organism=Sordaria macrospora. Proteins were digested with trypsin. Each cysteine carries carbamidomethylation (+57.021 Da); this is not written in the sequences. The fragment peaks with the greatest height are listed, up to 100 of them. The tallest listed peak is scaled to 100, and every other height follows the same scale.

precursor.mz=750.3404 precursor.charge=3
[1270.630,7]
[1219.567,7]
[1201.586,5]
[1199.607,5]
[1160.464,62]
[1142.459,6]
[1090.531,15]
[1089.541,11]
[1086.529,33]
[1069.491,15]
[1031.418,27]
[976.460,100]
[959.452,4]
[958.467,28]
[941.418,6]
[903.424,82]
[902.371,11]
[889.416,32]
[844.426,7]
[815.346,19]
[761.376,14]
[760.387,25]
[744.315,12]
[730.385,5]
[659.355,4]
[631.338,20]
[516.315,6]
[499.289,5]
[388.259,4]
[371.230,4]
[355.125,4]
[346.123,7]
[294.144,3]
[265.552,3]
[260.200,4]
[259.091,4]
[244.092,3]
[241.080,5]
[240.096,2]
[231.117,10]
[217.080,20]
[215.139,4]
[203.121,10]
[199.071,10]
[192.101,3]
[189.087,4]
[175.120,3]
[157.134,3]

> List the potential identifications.
KEEDQNASEELSEEDQQLK
Estimated confidence: 99%

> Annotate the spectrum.
976.460 y8 | 1160.464 b10 | 889.416 y7 | 1031.418 b9 | 760.387 y6 | 631.338 y5 | 217.080 int(SE) | 815.346 b7 | 744.315 b6 | 1089.541 y9 | 902.371 b8 | 199.071 int(SE-H2O) | 346.123 int(SEE) | 516.315 y4 | 1142.459 b10-H2O | 499.289 y4-NH3 | 241.080 int(EE-H2O) | 259.091 int(EE) | 260.200 y2 | 189.087 int(SE-CO) | 371.230 y3-NH3 | 388.259 y3 | 244.092 int(DQ)

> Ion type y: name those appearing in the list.
y2, y3, y4, y5, y6, y7, y8 and y9.